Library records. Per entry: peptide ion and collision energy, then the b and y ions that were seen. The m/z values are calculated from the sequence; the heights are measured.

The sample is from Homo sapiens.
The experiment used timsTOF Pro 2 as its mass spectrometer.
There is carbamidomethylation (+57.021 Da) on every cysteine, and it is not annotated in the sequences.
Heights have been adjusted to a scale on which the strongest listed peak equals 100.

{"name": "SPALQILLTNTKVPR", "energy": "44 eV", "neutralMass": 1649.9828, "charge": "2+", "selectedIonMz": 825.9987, "peak_list": [[1395.868, 30, "y12+"], [1282.784, 13, "y11+"], [1154.726, 34, "y10+"], [1041.641, 84, "y9+"], [928.557, 43, "y8+"], [836.524, 42, "b8+"], [815.473, 21, "y7+"], [723.440, 47, "b7+"], [714.426, 28, "y6+"], [610.356, 63, "b6+"], [600.383, 51, "y5+"], [497.272, 52, "b5+"], [371.240, 100, "y3+"], [369.213, 61, "b4+"], [272.172, 37, "y2+"], [256.129, 53, "b3+"]]}

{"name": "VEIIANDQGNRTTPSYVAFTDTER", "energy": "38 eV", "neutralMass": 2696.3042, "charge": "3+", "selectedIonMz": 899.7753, "peak_list": [[1412.713, 19, "b13+"], [1386.654, 36, "y12+"], [1311.665, 25, "b12+"], [1285.606, 21, "y11+"], [1235.104, 33, "y22++"], [1210.617, 43, "b11+"], [1188.553, 29, "y10+"], [1178.562, 50, "y21++"], [1147.058, 53, "b21++"], [1122.020, 76, "y20++"], [1101.521, 10, "y9+"], [1086.501, 52, "y19++"], [1054.516, 11, "b10+"], [1039.021, 29, "b19++"], [1029.480, 18, "y18++"], [971.966, 30, "y17++"], [965.487, 46, "b18++"], [940.473, 29, "b9+"], [938.458, 44, "y8+"], [929.968, 33, "b17++"], [907.937, 28, "y16++"], [883.452, 18, "b8+"], [880.434, 38, "b16++"], [879.426, 28, "y15++"], [839.389, 68, "y7+"], [822.405, 42, "y14++"], [798.902, 57, "b15++"], [768.352, 69, "y6+"], [755.393, 29, "b7+"], [755.386, 43, "b14++"], [706.860, 32, "b13++"], [693.830, 28, "y12++"], [656.336, 45, "b12++"], [643.307, 84, "y11++"], [640.366, 20, "b6+"], [621.284, 32, "y5+"], [605.812, 39, "b11++"], [526.324, 22, "b5+"], [520.236, 28, "y4+"], [455.286, 56, "b4+"], [405.209, 25, "y3+"], [342.202, 100, "b3+"], [229.118, 22, "b2+"]]}

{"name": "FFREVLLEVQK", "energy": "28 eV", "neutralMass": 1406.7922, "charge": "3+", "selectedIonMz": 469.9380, "peak_list": [[1034.567, 50, "b8+"], [905.524, 52, "b7+"], [792.440, 99, "b6+"], [729.451, 63, "y6+"], [679.356, 75, "b5+"], [616.366, 71, "y5+"], [580.288, 100, "b4+"], [557.335, 43, "y9++"], [503.282, 67, "y4+"], [451.245, 67, "b3+"], [374.240, 65, "y3+"], [275.171, 53, "y2+"]]}